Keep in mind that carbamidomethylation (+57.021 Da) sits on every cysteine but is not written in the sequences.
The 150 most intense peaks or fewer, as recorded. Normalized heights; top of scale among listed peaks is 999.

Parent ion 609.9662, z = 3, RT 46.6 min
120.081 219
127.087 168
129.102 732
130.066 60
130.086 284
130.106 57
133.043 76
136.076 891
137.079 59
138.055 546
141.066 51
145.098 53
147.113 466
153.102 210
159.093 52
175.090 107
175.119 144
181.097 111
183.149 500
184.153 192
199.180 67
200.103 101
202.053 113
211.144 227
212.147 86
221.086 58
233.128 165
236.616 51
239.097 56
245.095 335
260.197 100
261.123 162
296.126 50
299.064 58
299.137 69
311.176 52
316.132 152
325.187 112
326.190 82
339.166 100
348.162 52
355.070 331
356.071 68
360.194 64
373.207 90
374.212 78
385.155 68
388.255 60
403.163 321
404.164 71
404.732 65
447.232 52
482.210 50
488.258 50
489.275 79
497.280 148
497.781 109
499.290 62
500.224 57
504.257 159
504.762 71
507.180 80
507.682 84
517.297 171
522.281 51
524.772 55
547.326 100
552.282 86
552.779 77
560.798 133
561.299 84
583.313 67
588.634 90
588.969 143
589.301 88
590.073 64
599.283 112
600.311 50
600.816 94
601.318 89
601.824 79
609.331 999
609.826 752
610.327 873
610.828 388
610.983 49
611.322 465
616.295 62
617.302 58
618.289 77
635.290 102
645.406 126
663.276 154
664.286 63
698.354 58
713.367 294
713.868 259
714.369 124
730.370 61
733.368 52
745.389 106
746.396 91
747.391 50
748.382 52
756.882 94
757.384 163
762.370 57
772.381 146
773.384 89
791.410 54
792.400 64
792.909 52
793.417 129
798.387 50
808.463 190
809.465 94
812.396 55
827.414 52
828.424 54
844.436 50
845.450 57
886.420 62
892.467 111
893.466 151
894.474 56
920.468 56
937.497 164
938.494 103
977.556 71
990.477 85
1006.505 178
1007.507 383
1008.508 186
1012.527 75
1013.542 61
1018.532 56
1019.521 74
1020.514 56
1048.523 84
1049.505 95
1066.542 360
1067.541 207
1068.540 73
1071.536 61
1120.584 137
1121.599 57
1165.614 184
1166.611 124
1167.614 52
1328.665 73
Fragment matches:
147.113: y1+ +K
260.197: y2+ +L
388.255: y3+ +Q
517.297: y4+ +E
808.463: y6+ +YK
404.732: y6++
937.497: y7+ +E
1066.542: y8+ +E
1165.614: y9+ +V
583.313: y9++
1328.665: y10+ +Y
713.367: y11++ +P
756.882: y12++ +S
792.400: y13++ +A
245.095: b2+ +(ac)-AM
316.132: b3+ +A
403.163: b4+ +S
500.224: b5+ +P
663.276: b6+ +Y
129.102: y1-H2O+
130.086: y1-NH3+
499.290: y4-H2O+
920.468: y7-NH3+
1048.523: y8-H2O+
1049.505: y8-NH3+
524.772: y8-H2O++
385.155: b4-H2O+
482.210: b5-H2O+
635.290: a6+
360.194: int(PYV)
136.076: imm. Y
130.106: y1-H2O+ isotope
137.079: imm. Y isotope
404.164: b4+ isotope
664.286: b6+ isotope
713.868: y11++ isotope
714.369: y11++ 2nd isotope
757.384: y12++ isotope
792.909: y13++ isotope
809.465: y6+ isotope
938.494: y7+ isotope
1067.541: y8+ isotope
1068.540: y8+ 2nd isotope
1166.611: y9+ isotope
1167.614: y9+ 2nd isotope
ID: (ac)-AMASPYVEEYKEQLK
Match confidence: 85%
Runners-up: something unlisted (confidence 15%)
Mods: acetylation on the N-terminus
Monoisotopic mass: 1826.8761 Da
Precursor mass error: +0.4 ppm
Backbone bonds with an ion: 12 of 14
Protein: Apolipoprotein A-I (LOC127362115, A0A8P4GDQ8)
Residues: 203-217
Species: Dicentrarchus labrax
Neutral mass: 1826.877 Da

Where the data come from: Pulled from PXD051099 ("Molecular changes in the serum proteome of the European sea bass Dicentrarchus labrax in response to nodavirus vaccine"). The biological source of the sample is Dicentrarchus labrax. Conditions of this sample: material: blood serum. Cleaved with trypsin. The mass spectrometer used for acquisition was Orbitrap Exploris 480.